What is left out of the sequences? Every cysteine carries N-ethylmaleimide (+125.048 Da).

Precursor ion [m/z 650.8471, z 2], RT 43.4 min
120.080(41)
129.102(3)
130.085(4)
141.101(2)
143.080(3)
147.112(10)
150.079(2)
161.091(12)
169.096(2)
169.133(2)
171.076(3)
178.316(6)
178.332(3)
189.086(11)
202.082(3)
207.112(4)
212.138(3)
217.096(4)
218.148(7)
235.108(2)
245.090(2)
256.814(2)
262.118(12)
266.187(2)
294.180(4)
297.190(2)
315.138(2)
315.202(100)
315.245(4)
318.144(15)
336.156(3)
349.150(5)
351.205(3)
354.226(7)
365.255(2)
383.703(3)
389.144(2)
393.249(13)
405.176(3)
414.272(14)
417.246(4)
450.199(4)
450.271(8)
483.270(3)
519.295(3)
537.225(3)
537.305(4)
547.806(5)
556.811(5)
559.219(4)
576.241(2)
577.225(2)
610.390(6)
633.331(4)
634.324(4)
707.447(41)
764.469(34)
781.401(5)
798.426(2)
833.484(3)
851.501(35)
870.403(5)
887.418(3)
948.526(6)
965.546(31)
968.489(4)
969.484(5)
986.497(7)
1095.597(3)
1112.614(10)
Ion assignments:
120.080 → immonium F
129.102 → y1-H2O
130.085 → y1-NH3
141.101 → PA-CO internal
147.112 → y1
161.091 → a2
169.096 → PA internal
171.076 → b2-H2O
189.086 → b2
202.082 → NS internal
207.112 → SF-CO internal
217.096 → SF-H2O internal
218.148 → y2
235.108 → SF internal
262.118 → FN internal
294.180 → PPV internal
297.190 → y6-NH3 2+
315.202 → y3
318.144 → b3-H2O
336.156 → b3
349.150 → SFN internal
351.205 → GPPV internal
354.226 → y7 2+
393.249 → PPVV internal
414.272 → y4
417.246 → y9-H2O 2+
450.199 → b4
483.270 → y10 2+
537.225 → b5
547.806 → y11-H2O 2+
556.811 → y11 2+
576.241 → b6-H2O
577.225 → b6-NH3
610.390 → y6
707.447 → y7
764.469 → y8
833.484 → y9-H2O
851.501 → y9
870.403 → b9-NH3
887.418 → b9
948.526 → y10-NH3
965.546 → y10
968.489 → b10-H2O
969.484 → b10-NH3
986.497 → b10
1095.597 → y11-NH3
1112.614 → y11
Best match: TSFNSGPPVVPAK, confident, 99%
Formula: C59H93N15O18; Calculated monoisotopic mass: 1299.6823 Da; Mass error: -2.0 ppm; Cleavages seen: 10 of 12; Measured neutral mass: 1299.680 Da; Order taken from the database: T1-S2, P8-V9

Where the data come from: The study covers Yarrowia lipolytica and Rhodotorula toruloides. Sample conditions: strain: IFO0880; material: cells; method: label-free data-dependent acquisition, Orbitrap Fusion Lumos. Digestion was done with trypsin. Precursor fragmentation: HCD.